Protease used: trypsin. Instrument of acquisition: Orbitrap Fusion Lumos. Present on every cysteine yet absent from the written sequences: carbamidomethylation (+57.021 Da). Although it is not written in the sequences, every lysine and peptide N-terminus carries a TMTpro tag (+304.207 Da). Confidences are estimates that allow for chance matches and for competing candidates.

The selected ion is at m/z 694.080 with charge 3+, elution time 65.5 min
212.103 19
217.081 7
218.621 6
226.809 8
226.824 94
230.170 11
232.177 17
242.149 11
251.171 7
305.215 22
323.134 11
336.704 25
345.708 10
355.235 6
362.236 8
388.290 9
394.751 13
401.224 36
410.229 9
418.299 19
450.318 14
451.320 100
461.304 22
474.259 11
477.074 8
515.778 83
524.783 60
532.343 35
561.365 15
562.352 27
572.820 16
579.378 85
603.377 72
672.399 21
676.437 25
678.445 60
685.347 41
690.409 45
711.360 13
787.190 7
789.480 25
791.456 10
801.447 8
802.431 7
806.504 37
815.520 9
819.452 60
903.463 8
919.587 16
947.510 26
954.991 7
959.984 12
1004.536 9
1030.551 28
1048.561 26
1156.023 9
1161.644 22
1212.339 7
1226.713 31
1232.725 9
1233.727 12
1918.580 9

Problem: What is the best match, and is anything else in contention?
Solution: GVAASEQTLIQVQK [secure, 99%]

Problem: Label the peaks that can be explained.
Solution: [(451.320, "y1"), (579.378, "y2"), (678.445, "y3"), (806.504, "y4"), (919.587, "y5"), (362.236, "b1"), (461.304, "b2"), (532.343, "b3"), (603.377, "b4"), (690.409, "b5"), (819.452, "b6"), (947.510, "b7"), (1048.561, "b8"), (1161.644, "b9"), (561.365, "y2-H2O"), (562.352, "y2-NH3"), (789.480, "y4-NH3"), (672.399, "b5-H2O"), (801.447, "b6-H2O"), (1030.551, "b8-H2O"), (791.456, "a6"), (217.081, "int(SE)"), (242.149, "int(IQ)"), (355.235, "int(LIQ)"), (305.215, "tag ion")]

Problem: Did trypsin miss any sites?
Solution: It has none.

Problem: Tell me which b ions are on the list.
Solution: b1, b2, b3, b4, b5, b6, b7, b8 and b9.

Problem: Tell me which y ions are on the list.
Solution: y1, y2, y3, y4 and y5.